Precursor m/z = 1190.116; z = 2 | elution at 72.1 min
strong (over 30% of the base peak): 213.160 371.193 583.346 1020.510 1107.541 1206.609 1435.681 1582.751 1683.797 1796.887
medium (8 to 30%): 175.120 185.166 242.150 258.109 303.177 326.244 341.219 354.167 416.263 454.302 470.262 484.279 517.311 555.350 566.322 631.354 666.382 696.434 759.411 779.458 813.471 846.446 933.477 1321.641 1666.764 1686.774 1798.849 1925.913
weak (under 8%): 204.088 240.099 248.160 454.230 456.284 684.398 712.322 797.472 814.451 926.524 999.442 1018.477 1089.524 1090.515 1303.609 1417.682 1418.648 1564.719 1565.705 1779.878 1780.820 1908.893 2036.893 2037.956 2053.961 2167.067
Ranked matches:
#1 IVIQEITFNDVSSSSQNTLQR (99%)
Share of listed intensity explained: 87% | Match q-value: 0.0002 | From protein: SAP domain-containing protein, putative (PF3D7_0912500, C0H535) | Location: 168-188 | Order not shown by the fragments: I1-V2
Assigned peaks:
1683.797  y15+
1107.541  y10+
1435.681  y13+
583.346  b5+
1582.751  y14+
371.193  int(IQE)
213.160  b2+
1020.510  y9+
1206.609  y11+
1796.887  y16+
1321.641  y12+
242.150  int(IQ)
470.262  int(VIQE)
933.477  y8+
258.109  int(QE)
1925.913  y17+
846.446  y7+
185.166  a2+
303.177  y2+
631.354  y5+
517.311  y4+
175.120  y1+
696.434  b6+
416.263  y3+
454.302  b4+
484.279  int(IQEI)
1666.764  y15-NH3+
326.244  b3+
759.411  y6+
341.219  int(VIQ)
555.350  a5+
566.322  b5-NH3+
1418.648  y13-NH3+
797.472  b7+
1908.893  y17-NH3+
1090.515  y10-NH3+
2167.067  y19+
1089.524  y10-H2O+
240.099  int(QE-H2O)
1417.682  y13-H2O+

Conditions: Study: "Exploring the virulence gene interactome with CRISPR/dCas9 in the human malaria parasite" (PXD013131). The sample was prepared from Plasmodium falciparum 3D7. The study identifies proteins associated with var virulence gene regulatory elements in Plasmodium falciparum by targeting a tagged, catalytically inactive Cas9 to var promoters or introns, cross-linking, and immunoprecipitating chromatin for label-free proteomics. A non-targeted dCas9 strain served as background control, with replicate immunoprecipitations per strain. Experimental condition: strain: 3D7. Protein cleavage by trypsin. How were the spectra acquired? On Q Exactive HF-X, using HCD.